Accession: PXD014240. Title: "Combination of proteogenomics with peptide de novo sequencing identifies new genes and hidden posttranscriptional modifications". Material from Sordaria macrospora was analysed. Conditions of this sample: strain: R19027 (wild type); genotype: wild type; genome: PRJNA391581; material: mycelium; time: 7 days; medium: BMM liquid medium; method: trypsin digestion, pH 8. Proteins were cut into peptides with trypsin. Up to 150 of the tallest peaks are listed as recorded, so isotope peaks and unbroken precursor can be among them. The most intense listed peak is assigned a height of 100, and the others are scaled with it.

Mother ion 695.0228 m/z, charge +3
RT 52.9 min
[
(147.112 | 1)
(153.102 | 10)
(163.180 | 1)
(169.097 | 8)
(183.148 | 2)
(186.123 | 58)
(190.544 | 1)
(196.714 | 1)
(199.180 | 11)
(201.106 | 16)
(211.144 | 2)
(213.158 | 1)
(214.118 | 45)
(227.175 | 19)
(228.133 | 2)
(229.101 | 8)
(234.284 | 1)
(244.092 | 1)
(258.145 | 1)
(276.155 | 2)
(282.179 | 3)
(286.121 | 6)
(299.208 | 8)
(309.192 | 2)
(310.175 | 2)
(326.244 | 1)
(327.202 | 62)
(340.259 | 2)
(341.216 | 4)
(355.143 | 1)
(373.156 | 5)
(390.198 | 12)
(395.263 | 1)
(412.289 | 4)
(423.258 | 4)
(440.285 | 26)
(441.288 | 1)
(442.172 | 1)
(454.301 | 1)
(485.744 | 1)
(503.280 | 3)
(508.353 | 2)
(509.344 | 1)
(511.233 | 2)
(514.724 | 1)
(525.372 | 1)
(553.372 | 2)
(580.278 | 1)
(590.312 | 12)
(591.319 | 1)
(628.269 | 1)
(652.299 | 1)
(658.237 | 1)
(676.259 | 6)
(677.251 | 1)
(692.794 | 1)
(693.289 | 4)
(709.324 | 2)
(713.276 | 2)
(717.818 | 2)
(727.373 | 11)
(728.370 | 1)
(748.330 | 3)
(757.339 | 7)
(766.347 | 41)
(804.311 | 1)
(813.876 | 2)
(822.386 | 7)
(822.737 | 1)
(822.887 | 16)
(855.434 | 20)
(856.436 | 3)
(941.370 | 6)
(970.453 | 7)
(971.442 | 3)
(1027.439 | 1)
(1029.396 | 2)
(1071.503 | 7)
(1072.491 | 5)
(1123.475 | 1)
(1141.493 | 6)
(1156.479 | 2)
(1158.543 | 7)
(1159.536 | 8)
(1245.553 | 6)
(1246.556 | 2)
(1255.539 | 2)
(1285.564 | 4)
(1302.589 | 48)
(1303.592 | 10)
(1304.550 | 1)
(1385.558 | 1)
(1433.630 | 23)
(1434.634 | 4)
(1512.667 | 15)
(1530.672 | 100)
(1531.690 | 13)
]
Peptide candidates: {"NVLLLPMGSSTDGAHSINEK": "99%"}
Chemical formula: C88H147N25O31S
Mass error: +2.4 ppm
Bonds covered: 17 of 19
Measured neutral mass: 2082.047 Da
Order not shown by the fragments: N1-V2, G13-A14
Peaks accounted for: 147.112 = y1, 183.148 = int. LP-CO, 186.123 = a2, 199.180 = int. LL-CO, 201.106 = int. PM-CO, 211.144 = int. LP, 213.158 = int. VL, 214.118 = b2, 227.175 = int. LL, 228.133 = int. IN, 229.101 = int. PM, 244.092 = int. NE, 258.145 = y2-H2O, 276.155 = y2, 286.121 = int. PMG, 299.208 = a3, 309.192 = b3-H2O, 310.175 = b3-NH3, 326.244 = int. VLL, 327.202 = b3, 340.259 = int. LLL, 373.156 = int. PMGS, 390.198 = y3, 412.289 = a4, 423.258 = b4-NH3, 440.285 = b4, 441.288 = b4 isotope, 503.280 = y4, 525.372 = a5, 553.372 = b5, 590.312 = y5, 591.319 = y5 isotope, 727.373 = y6, 728.370 = y6 isotope, 757.339 = y15-NH3(2+), 813.876 = y16-NH3(2+), 822.386 = y16(2+), 855.434 = y8, 856.436 = y8 isotope, 970.453 = y9, 1071.503 = y10, 1158.543 = y11, 1245.553 = y12, 1246.556 = y12 isotope, 1285.564 = y13-NH3, 1302.589 = y13, 1303.592 = y13 isotope, 1433.630 = y14, 1434.634 = y14 isotope, 1512.667 = y15-H2O, 1530.672 = y15